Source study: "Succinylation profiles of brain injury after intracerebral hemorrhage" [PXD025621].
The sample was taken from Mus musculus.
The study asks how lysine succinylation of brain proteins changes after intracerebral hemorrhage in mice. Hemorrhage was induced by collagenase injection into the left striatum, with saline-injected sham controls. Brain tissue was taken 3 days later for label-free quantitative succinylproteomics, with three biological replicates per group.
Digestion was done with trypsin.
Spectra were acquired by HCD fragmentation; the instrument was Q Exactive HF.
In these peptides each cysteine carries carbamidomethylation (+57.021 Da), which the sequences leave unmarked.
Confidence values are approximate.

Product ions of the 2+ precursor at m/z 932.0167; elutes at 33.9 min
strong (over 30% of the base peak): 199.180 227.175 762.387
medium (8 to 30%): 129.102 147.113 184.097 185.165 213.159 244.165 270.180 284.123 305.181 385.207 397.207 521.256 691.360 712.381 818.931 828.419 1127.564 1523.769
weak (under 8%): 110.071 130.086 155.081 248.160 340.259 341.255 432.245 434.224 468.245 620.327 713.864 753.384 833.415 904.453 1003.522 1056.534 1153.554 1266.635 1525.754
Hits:
  LLLPGELAK(succ)HAVSEGTK (99%)
Explained intensity: 77%; Residues the ladder does not order: G5-L7
Labelled peaks:
- H immonium, 110.07
- y1-H2O+, 129.10
- y1-NH3+, 130.09
- y1+, 147.11
- int PG, 155.08
- a2+, 199.18
- b2+, 227.18
- y2+, 248.16
- int PGE, 284.12
- y3+, 305.18
- b3+, 340.26
- int LPGE, 397.21
- y4+, 434.22
- int PGELA, 468.25
- y5+, 521.26
- y6+, 620.33
- y7+, 691.36
- y13++, 713.86
- y14-H2O++, 753.38
- y14++, 762.39
- y15++, 818.93
- y8+, 828.42
- y9+, 1056.53
- y10+, 1127.56
- y14+, 1523.77